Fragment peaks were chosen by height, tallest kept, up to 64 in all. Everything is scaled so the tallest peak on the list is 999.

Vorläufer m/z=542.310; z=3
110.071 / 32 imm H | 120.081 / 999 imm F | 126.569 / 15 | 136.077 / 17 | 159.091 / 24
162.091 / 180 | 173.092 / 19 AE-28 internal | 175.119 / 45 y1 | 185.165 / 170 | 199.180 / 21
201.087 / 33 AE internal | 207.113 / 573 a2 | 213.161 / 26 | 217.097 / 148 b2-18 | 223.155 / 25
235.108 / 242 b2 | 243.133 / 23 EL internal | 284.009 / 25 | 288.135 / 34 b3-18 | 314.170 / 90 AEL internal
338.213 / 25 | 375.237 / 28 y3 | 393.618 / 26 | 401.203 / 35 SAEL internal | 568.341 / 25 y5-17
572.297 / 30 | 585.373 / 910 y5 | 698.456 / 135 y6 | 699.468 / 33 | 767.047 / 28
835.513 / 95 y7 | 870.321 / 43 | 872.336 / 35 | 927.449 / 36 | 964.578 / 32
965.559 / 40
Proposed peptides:
#1 FSAELIQHIPLSLR with an M+1 precursor (0.75)
#2 FSAELIQ(+0.98)HIPLSLR (0.15)
Species: Homo sapiens
Observed mass: 1623.908 Da (M+1 peak)

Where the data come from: Taxon: Homo sapiens. The proteins underwent trypsin digestion. These are HCD spectra.